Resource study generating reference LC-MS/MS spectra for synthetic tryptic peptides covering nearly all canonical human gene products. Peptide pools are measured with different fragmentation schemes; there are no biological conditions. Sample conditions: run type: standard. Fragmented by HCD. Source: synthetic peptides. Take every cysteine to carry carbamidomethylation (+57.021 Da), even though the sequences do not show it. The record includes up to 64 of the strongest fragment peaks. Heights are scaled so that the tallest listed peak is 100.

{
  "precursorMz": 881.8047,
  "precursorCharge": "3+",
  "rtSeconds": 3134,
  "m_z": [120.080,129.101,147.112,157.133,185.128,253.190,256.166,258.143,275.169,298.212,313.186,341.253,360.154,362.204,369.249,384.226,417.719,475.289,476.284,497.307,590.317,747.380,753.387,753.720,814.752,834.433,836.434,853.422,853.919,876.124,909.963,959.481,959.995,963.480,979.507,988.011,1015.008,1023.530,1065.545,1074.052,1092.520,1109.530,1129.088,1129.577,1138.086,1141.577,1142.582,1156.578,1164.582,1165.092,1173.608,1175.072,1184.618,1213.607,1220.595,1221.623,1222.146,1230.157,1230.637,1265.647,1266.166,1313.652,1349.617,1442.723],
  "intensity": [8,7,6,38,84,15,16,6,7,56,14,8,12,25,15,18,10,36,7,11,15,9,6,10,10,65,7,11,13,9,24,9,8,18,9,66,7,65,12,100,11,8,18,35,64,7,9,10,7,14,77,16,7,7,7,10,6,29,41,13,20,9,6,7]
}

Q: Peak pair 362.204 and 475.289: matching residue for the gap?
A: Delta = 113.085; match: leucine or isoleucine (L/I) (residue mass 113.084).

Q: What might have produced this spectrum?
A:
  IALAQTAGVLRSLEQEEPFDLSQK | 99%

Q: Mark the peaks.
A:
- 1074.05: y19++
- 185.13: b2
- 1173.61: y21++
- 988.01: y17++
- 1023.53: y18++
- 834.43: y7
- 1138.09: y20++
- 298.21: b3
- 157.13: a2
- 475.29: y4
- 1129.58: y20-NH3++
- 1230.16: y22++
- 362.20: y3
- 909.96: y15++
- 384.23: int(ALAQ)
- 963.48: y8
- 1129.09: y20-H2O++
- 256.17: int(ALA)
- 369.25: b4
- 590.32: y5
- 313.19: int(LAQ)
- 1165.09: y21-NH3++
- 853.92: y14++ M+1
- 1265.65: y23++
- 1065.55: y19-NH3++
- 360.15: int(PFD)
- 853.42: y14++
- 1092.52: y9
- 497.31: b5
- 417.72: y7++
- 1221.62: y22-NH3++
- 876.12: parent-NH3+++
- 979.51: y17-NH3++
- 120.08: F immonium
- 341.25: a4
- 1164.58: y21-H2O++
- 129.10: y1-H2O
- 1220.60: y10
- 1015.01: y18-NH3++
- 275.17: y2
- 1349.62: y11
- 147.11: y1
- 258.14: y2-NH3

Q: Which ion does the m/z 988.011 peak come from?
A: You are looking at y17++ at m/z 988.011, which corresponds to the last 17 residues (GVLRSLEQEEPFDLSQK), charge 2+.

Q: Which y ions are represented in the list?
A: y1, y2, y3, y4, y5, y7, y8, y9, y10, y11, y14, y15, y17, y18, y19, y20, y21, y22 and y23.

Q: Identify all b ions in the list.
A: b2, b3, b4 and b5.

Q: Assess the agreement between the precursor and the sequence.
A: Taking 881.8045 as the calculated m/z, the error equals +0.3 ppm.